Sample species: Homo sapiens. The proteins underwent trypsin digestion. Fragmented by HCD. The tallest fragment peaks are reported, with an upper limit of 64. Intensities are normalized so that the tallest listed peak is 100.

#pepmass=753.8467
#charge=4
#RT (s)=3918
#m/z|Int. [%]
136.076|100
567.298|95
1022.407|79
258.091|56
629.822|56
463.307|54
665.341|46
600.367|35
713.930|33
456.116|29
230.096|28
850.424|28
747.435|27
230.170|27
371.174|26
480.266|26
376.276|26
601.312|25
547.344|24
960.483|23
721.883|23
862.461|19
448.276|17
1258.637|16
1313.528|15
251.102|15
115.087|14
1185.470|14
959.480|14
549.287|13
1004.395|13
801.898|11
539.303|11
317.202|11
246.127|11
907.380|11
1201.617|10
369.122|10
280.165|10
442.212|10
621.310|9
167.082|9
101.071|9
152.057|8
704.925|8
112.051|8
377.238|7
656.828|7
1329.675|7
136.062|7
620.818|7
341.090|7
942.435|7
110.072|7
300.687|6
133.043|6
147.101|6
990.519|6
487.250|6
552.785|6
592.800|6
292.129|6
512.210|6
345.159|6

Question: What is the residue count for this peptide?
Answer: Residue count: 21.

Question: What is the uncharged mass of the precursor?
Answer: The value is 3011.358 Da, the product of (m/z − 1.00728) and 4.

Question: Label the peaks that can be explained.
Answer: y(1) 376.276, y(2) 463.307, y(3) 600.367, y(3)^2 300.687, y(4) 747.435, y(5) 862.461, y(6) 990.519, y(7)^2 552.785, y(8) 1201.617, y(8)^2 601.312, y(9) 1258.637, y(9)^2 629.822, y(10) 1329.675, y(10)^2 665.341, y(11)^2 721.883, y(12)^2 801.898, y(13)^2 850.424, b(1) 317.202, b(2) 480.266, b(3) 567.298, b(5) 907.380, b(6) 1022.407, b(7) 1185.470, b(8) 1313.528, y(6)-NH3^2 487.250, y(8)-NH3^2 592.800, y(9)-H2O^2 620.818, y(9)-NH3^2 621.310, y(10)-NH3^2 656.828, b(3)-H2O 549.287, b(6)-H2O 1004.395, a(3) 539.303, internal PC[Carbamidomethyl]-CO 230.096, internal YS 251.102, internal PC[Carbamidomethyl] 258.091, internal YQ 292.129, internal PY[Phospho] 341.090, internal C[Carbamidomethyl]LA 345.159, internal PC[Carbamidomethyl]L 371.174, internal PC[Carbamidomethyl]LA 442.212, internal PY[Phospho]D 456.116, imm(Q) 101.071, imm(H) 110.072, imm(C(cam)) 133.043, imm(Y) 136.076, tag ion 230.170

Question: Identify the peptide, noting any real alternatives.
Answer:
1. [TMT6plex]-SYSPY[Phospho]DYQPC[Carbamidomethyl]LAGPNQDFHSK[TMT6plex]: almost certain

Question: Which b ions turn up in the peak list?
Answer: b1, b2, b3, b5, b6, b7 and b8.

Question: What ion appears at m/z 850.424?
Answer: The peak at m/z 850.424 comes from y(13)^2, that is, the last 13 residues (PCLAGPNQDFHSK), charge 2+.

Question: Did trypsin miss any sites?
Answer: It has none.

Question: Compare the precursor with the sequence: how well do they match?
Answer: Theoretical m/z = 753.8464, thus error = +0.3 ppm.